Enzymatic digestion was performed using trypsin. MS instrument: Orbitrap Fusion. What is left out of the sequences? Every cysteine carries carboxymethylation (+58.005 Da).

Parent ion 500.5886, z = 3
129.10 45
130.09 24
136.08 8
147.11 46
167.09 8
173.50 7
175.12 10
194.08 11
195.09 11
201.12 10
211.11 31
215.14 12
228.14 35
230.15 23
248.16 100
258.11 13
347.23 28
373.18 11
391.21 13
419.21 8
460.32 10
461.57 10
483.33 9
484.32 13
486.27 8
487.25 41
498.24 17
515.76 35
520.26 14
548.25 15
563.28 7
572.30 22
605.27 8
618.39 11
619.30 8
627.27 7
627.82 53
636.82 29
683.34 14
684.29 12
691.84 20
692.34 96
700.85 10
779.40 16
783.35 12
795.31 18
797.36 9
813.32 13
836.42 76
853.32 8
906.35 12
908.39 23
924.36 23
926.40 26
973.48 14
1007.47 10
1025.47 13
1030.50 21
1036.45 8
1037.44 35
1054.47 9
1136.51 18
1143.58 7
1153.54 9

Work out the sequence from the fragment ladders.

The uncharged mass of the precursor at m/z 500.5886 (3+) is 1498.744 Da.

y ions read from the C-terminal end; the starting point is water plus a proton (19.018):
y1 147.11: +128.09 = K
y2 248.16: +101.05 = T
y3 347.23: +99.07 = V
y4 460.32: +113.09 = L/I
y6 618.39: +158.07 = tentatively A + S, or G + T, order unknown
y7 779.40: +161.01 = C(+58.01)
y8 836.42: +57.02 = G
y9 973.48: +137.06 = H
y10 1030.50: +57.02 = G
y11 1143.58: +113.08 = L/I
Going from the last y ion to the whole peptide (MH+): 356.17 = a gap, not read here

Here is the b series, read from the N-terminus and starting from a proton (1.007):
b2 228.14: +227.13 = tentatively A + R, or L/I + N, or Q + V, order unknown
b? 1153.54: +925.40 = a gap, not read here
Delta mass, final b ion to full peptide (MH+ minus water): 328.20 = a gap, not read here

The complement of y 1143.58 lies 129.04 from b 228.14: E

That gives (227.13 Da)ELGHGC(158.07 Da)LVTK; these steps do not settle the rest. L stands for leucine or isoleucine, which have the same mass.

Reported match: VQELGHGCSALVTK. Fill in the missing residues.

- VQ: calculated 227.127, observed 227.13
- SA: calculated 158.069, observed 158.07
The whole peptide comes to 1498.745 Da, against 1498.744 measured.

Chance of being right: 0.99
Interpreted peaks:
129.10,y1-H2O
130.09,y1-NH3
147.11,y1
167.09,int. GH-CO
195.09,int. GH
201.12,int. VT
211.11,b2-NH3
228.14,b2
230.15,y2-H2O
248.16,y2
258.11,int. QE
347.23,y3
460.32,y4
487.25,y9^2
515.76,y10^2
572.30,y11^2
618.39,y6
627.82,y12-H2O^2
636.82,y12^2
691.84,y13-H2O^2
692.34,y13-NH3^2
700.85,y13^2
779.40,y7
836.42,y8
973.48,y9
1030.50,y10
1136.51,b11-NH3
1143.58,y11
1153.54,b11